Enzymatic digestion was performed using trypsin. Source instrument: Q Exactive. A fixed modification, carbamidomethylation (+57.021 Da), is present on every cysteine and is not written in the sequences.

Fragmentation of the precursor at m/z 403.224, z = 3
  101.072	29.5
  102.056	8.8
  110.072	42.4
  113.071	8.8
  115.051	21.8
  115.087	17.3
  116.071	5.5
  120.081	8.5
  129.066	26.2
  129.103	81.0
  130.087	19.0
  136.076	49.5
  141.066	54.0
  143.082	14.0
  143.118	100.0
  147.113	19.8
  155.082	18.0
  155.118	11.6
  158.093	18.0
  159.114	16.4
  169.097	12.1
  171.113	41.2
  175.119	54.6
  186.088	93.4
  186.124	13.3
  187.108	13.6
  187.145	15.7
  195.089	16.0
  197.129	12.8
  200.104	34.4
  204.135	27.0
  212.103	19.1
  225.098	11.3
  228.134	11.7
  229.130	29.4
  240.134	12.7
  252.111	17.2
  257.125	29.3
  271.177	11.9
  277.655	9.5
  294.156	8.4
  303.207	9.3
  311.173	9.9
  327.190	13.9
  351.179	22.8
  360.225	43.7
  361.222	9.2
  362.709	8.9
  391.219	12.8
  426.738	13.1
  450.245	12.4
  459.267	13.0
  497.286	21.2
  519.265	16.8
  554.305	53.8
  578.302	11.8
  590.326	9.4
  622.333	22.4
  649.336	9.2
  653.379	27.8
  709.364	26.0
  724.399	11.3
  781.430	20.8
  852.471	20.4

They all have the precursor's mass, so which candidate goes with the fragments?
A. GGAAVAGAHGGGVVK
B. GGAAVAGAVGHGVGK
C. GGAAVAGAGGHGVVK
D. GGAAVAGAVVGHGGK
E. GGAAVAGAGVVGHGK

GGAAVAGAVGHGVGK, option B. A count of matched b and y ions gives 12 for A, 17 for B, 12 for C, 15 for D and 14 for E.

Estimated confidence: 99%
Fragment annotation:
m/z 186.088: b3
m/z 129.103: y1-H2O
m/z 554.305: y6
m/z 360.225: y4
m/z 110.072: H immonium
m/z 200.104: int(GAA)
m/z 229.130: a4
m/z 257.125: b4
m/z 653.379: y7
m/z 204.135: y2
m/z 351.179: int(VGHG)
m/z 115.051: b2
m/z 497.286: y5
m/z 781.430: y9
m/z 852.471: y10
m/z 147.113: y1
m/z 130.087: y1-NH3
m/z 158.093: a3
m/z 252.111: int(GHG)
m/z 327.190: y7++
m/z 187.108: y2-NH3
m/z 186.124: y2-H2O
m/z 426.738: y10++
m/z 391.219: y9++
m/z 228.134: int(VAG)
m/z 277.655: y6++
m/z 303.207: y3
m/z 362.709: y8++
m/z 294.156: int(VGH)